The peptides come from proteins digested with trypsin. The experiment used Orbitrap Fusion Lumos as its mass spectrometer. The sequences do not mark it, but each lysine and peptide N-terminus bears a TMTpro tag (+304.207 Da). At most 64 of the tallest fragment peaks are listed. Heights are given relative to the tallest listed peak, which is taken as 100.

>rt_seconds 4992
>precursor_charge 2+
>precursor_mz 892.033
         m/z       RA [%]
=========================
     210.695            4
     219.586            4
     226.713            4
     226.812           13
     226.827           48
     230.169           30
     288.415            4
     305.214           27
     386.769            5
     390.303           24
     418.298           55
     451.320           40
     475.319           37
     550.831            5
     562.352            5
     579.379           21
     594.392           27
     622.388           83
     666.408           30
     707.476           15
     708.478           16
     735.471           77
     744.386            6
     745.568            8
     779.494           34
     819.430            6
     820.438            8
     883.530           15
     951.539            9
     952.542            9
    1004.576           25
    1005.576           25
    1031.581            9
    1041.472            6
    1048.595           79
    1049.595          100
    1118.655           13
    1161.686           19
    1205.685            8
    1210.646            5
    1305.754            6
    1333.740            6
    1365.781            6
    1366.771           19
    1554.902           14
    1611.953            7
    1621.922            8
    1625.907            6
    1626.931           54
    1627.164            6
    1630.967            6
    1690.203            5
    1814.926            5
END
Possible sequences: {"LGFLPGDLSQK": "confident"}
Modifications: only the fixed ones | Molecular formula: C70[13C]14H137N15[15N]4O22 | Calculated monoisotopic mass: 1782.0537 Da | Bonds covered: 9 of 10 | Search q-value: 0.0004 | Order not shown by the fragments: G6-D7
Annotated peaks: {"451.32": "y1", "579.38": "y2", "666.41": "y3", "779.49": "y4", "951.54": "y6", "1048.60": "y7", "1161.69": "y8", "1365.78": "y10", "418.30": "b1", "475.32": "b2", "622.39": "b3", "735.47": "b4", "1004.58": "b7", "562.35": "y2-NH3", "390.30": "a1", "594.39": "a3", "707.48": "a4", "305.21": "tag ion", "952.54": "y6 M+1", "1005.58": "b7 M+1", "1049.60": "y7 M+1"}